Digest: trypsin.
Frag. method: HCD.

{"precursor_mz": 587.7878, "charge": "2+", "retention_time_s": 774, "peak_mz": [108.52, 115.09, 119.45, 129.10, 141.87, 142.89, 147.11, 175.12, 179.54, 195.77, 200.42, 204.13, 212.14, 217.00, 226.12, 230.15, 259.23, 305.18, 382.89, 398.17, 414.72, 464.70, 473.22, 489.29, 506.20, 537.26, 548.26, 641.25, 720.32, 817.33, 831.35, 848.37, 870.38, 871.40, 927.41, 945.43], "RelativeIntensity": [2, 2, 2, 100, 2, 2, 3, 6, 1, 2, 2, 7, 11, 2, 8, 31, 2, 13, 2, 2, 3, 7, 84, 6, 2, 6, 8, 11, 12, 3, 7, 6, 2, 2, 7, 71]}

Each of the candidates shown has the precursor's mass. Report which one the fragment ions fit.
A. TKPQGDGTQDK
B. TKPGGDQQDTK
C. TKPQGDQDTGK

C

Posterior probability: 0.99
Interpreted peaks: 129.10 -> y1-H2O, 147.11 -> y1, 204.13 -> y2, 212.14 -> b2-H2O, 226.12 -> internal PQ, 230.15 -> b2, 305.18 -> y3, 398.17 -> internal PQGD, 464.70 -> y9-NH3^2+, 473.22 -> y9^2+, 537.26 -> y10^2+, 548.26 -> y5, 641.25 -> internal PQGDQD, 720.32 -> y7, 831.35 -> y8-NH3, 848.37 -> y8, 870.38 -> b8, 927.41 -> y9-H2O, 945.43 -> y9